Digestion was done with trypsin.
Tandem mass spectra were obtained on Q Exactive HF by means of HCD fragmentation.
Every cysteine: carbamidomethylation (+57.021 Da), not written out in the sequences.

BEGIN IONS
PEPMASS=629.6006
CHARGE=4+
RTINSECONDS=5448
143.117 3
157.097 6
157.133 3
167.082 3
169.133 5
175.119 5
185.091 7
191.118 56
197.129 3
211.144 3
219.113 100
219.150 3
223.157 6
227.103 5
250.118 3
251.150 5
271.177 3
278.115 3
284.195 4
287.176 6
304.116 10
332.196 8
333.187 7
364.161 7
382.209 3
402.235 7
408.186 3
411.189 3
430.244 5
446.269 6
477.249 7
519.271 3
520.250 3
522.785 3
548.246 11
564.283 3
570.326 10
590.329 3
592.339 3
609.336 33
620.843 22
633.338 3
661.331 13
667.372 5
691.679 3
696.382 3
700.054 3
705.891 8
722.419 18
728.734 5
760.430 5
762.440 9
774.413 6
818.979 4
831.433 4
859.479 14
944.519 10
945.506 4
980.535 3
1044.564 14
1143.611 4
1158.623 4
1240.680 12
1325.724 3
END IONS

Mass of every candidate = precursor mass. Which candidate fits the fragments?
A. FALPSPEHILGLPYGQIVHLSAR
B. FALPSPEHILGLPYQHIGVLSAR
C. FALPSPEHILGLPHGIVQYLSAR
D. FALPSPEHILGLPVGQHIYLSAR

Final answer: D, FALPSPEHILGLPVGQHIYLSAR. Number of matched b and y ions: 14 for A, 14 for B, 15 for C and 19 for D.

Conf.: secure, 99%
Fragment assignments: {"VG internal": 157.097, "PS-H2O internal": 167.082, "PV-CO internal": 169.133, "y1": 175.119, "PS internal": 185.091, "a2": 191.118, "PV internal": 197.129, "LP internal": 211.144, "b2": 219.113, "HI-CO internal": 223.157, "PE internal": 227.103, "HI internal": 251.150, "ILG internal": 284.195, "b3": 332.196, "y3": 333.187, "PEH internal": 364.161, "PVGQ internal": 382.209, "PSPE internal": 411.189, "y7++": 430.244, "y4": 446.269, "y9++": 522.785, "PSPEH internal": 548.246, "PEHIL internal": 590.329, "y5": 609.336, "y11++": 620.843, "PSPEHI internal": 661.331, "y18+++": 667.372, "y19+++": 696.382, "y13++": 705.891, "y6": 722.419, "y20+++": 728.734, "y14++": 762.440, "y15++": 818.979, "y7": 859.479, "b18-NH3++": 945.506, "y9": 1044.564, "y11": 1240.680}